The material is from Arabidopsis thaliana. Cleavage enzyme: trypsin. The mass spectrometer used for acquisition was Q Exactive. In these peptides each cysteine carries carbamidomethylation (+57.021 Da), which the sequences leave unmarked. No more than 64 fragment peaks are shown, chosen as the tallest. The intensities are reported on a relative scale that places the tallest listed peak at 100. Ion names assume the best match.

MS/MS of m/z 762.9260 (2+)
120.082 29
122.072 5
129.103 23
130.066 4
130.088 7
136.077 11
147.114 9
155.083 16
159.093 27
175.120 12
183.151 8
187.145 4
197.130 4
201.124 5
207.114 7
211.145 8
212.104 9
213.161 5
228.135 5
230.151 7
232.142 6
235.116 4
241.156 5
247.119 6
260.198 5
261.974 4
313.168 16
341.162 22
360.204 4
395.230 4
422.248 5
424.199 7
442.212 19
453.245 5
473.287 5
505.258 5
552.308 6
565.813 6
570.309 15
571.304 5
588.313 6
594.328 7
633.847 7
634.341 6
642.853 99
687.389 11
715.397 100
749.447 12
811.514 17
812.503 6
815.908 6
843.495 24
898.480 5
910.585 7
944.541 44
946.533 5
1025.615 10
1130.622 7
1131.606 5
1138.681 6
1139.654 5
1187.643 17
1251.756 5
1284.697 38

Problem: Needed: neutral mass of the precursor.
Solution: 1523.837 Da. Working: subtract the proton mass 1.00728 from the m/z, then multiply by 2.

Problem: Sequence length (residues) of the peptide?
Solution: 13 residues long.

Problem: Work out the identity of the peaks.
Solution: 175.12 = y1 +R; 232.14 = y2 +G; 505.26 = y4 +CI; 715.40 = y6 +PI; 843.50 = y7 +K; 422.25 = y7²⁺; 213.16 = b2 +LV; 571.30 = y9-NH3²⁺; 341.16 = int PGW; 159.09 = imm. W

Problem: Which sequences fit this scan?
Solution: LVPGWEKPICIGR
Probability: 98%
Competing matches: none found

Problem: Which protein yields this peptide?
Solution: Isocitrate dehydrogenase [NADP], chloroplastic/mitochondrial (At5g14590, Q8LPJ5), residues 192 to 204 (shared; other genes: 2).